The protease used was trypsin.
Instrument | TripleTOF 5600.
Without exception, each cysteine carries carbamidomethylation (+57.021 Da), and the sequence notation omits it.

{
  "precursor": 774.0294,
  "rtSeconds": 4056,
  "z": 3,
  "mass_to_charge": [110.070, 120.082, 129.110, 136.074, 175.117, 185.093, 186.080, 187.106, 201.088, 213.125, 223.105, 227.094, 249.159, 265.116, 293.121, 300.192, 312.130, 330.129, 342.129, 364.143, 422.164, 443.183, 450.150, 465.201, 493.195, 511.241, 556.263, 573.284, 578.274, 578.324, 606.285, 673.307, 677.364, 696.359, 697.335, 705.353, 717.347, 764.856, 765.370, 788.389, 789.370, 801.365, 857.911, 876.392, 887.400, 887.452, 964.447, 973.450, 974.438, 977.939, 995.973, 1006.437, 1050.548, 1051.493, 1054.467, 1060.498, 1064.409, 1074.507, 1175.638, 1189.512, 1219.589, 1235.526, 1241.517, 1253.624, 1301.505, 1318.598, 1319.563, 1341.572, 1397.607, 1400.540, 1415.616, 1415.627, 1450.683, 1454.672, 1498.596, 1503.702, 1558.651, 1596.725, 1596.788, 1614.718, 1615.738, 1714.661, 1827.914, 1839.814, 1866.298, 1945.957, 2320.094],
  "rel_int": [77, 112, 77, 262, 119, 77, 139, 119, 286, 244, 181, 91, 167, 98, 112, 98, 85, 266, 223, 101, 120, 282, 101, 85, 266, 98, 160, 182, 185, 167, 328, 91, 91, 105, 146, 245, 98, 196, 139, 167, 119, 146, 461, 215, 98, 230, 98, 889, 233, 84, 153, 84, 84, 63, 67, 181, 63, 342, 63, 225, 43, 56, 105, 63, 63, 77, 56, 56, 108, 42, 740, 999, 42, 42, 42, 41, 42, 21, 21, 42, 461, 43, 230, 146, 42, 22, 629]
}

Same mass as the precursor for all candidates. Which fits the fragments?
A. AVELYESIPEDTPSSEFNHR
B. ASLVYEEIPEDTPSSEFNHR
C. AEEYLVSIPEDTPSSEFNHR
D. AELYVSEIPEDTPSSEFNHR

Which one? C, AEEYLVSIPEDTPSSEFNHR. Count the b and y ions that match: 11 for A, 9 for B, 19 for C and 11 for D.

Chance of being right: 0.99
Ion assignments:
y1 175.117
y4 573.284
y6 789.370
y7 876.392
y8 973.450
y9 1074.507
y10 1189.512
y12 1415.616
y13(2+) 764.856
y14 1615.738
y15(2+) 857.911
y16 1827.914
y17(2+) 995.973
y18(2+) 1060.498
b2 201.088
b3 330.129
b4 493.195
b5 606.285
b6 705.353
y4-NH3 556.263
y12-H2O 1397.607
y18-H2O(2+) 1051.493
b8-H2O 887.452
a4 465.201
internal PS 185.093
internal LVS 300.192
internal PED 342.129
Imm-H 110.070
Imm-F 120.082
Imm-Y 136.074